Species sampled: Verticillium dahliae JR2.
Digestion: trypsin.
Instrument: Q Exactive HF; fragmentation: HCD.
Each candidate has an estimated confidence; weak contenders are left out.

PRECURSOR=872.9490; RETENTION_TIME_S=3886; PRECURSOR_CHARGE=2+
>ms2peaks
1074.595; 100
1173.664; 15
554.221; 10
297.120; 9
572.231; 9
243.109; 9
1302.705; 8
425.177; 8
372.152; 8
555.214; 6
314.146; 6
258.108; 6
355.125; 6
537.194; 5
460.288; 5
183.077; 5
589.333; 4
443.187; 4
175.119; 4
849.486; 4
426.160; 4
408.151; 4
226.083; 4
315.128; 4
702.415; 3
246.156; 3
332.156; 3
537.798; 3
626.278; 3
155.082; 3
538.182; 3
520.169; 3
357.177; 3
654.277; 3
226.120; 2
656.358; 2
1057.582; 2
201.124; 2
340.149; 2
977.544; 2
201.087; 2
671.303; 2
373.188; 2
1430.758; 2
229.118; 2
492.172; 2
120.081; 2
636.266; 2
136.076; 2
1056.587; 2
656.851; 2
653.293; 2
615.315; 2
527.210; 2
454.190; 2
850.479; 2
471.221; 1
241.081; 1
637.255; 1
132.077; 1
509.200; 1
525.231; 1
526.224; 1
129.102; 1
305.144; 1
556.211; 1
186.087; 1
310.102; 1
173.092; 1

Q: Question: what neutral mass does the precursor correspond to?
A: 1743.883 Da [(m/z − 1.00728) × 2].

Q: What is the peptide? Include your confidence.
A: EANQEVPQFLETIAR
Confidence: firm
Close rivals: nothing close

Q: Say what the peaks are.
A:
175.119  y1+
246.156  y2+
460.288  y4+
589.333  y5+
702.415  y6+
849.486  y7+
977.544  y8+
1074.595  y9+
537.798  y9++
1173.664  y10+
1302.705  y11+
1430.758  y12+
201.087  b2+
315.128  b3+
443.187  b4+
572.231  b5+
671.303  b6+
1056.587  y9-H2O+
183.077  b2-H2O+
297.120  b3-H2O+
425.177  b4-H2O+
426.160  b4-NH3+
554.221  b5-H2O+
653.293  b6-H2O+
654.277  b6-NH3+
173.092  a2+
186.087  AN internal
201.124  EV-CO internal
226.120  PQ internal
229.118  EV internal
243.109  NQ internal
258.108  QE internal
314.146  ANQ internal
357.177  QEV internal
372.152  NQE internal
373.188  PQF internal
471.221  NQEV internal
615.315  PQFLE internal
120.081  Imm-F

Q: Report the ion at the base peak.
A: The ion observed at m/z 1074.595 is y9+. It represents the last 9 residues (PQFLETIAR), charge 1+.

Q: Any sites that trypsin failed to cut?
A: No.

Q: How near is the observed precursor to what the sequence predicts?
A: theoretical_mz=872.9469; error=+2.5 ppm.